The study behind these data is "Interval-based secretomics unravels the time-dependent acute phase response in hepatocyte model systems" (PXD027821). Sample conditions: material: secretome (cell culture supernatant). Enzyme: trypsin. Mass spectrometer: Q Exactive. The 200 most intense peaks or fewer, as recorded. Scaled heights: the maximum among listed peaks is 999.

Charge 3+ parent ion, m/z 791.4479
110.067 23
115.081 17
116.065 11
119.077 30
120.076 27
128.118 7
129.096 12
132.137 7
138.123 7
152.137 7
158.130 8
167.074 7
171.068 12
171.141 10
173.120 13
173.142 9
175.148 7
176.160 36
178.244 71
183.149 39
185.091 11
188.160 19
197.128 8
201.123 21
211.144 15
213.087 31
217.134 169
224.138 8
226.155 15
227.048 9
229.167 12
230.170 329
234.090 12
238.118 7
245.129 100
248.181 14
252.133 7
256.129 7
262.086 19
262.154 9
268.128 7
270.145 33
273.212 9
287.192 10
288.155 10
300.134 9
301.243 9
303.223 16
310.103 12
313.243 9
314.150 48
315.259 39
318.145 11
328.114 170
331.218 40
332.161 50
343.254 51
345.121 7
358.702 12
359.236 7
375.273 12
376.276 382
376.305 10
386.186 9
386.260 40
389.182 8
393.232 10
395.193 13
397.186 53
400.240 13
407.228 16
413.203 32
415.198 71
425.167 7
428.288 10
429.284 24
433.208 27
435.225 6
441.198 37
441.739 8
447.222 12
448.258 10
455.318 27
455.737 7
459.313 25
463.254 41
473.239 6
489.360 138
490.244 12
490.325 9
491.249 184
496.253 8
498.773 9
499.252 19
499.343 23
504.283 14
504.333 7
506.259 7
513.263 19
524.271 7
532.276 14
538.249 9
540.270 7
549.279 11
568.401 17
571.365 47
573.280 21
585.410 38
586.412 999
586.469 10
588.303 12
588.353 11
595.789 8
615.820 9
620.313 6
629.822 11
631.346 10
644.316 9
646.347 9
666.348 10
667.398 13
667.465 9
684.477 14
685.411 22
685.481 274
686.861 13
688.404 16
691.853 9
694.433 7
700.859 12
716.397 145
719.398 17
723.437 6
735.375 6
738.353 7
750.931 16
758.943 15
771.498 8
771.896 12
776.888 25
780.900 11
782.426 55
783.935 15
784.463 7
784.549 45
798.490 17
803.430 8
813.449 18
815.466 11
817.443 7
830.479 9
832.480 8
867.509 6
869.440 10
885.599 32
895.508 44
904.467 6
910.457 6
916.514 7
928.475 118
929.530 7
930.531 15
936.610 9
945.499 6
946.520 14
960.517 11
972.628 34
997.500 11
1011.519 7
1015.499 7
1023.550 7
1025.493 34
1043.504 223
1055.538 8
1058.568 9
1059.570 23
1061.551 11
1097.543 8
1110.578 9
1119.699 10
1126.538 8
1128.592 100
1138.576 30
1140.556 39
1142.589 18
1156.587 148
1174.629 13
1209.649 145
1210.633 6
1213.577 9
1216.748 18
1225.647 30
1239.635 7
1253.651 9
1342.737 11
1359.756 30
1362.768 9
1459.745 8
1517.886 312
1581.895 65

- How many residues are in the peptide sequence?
  Peptide length = 17 residues.

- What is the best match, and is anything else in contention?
  #1 TC[+57.0215]PK[+229.1629]PDDLPFSTVVPLK[+229.1629] (secure, 99%)

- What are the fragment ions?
  586.412 y3; 376.276 y1; 230.170 whole tag; 685.481 y4; 1043.504 b7; 328.114 internal PDD; 217.134 internal PF-CO; 1156.587 b8; 716.397 b4; 489.360 y2; 928.475 b6; 245.129 internal PF; 1128.592 a8; 782.426 internal PK[+229.1629]PDD; 332.161 internal PFS; 314.150 internal PFS-H2O; 784.549 y5; 895.508 internal PK[+229.1629]PDDL; 183.149 internal LP-CO; 441.198 internal PDDL; 1025.493 b7-H2O; 972.628 y7; 270.145 internal STV-H2O; 885.599 y6; 213.087 internal PD; 1138.576 b8-H2O; 1225.647 a9; 455.318 internal PK[+229.1629]; 433.208 internal PFST; 201.123 internal TV; 262.086 b2; 813.449 b5; 1216.748 y9; 568.401 y3-H2O; 688.404 a4; 407.228 b5++; 211.144 internal LP; 532.276 internal PFSTV; 667.398 internal PK[+229.1629]PD; 700.859 b10++; 358.702 b4++; 234.090 a2; 185.091 internal PD-CO; 288.155 internal STV; 1119.699 y8; 631.346 internal PFSTVV; 691.853 b10-H2O++; 1253.651 b9; 538.249 internal PDDLP; 197.128 internal VP; 455.737 b6-H2O++; 735.375 b11-H2O++; 435.225 internal FSTV; 910.457 b6-H2O; 473.239 internal DLPF

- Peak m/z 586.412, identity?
  The identity of the m/z 586.412 peak is y3: the last 3 residues (PLK), charge 1+.

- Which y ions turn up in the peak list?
  y1, y2, y3, y4, y5, y6, y7, y8 and y9.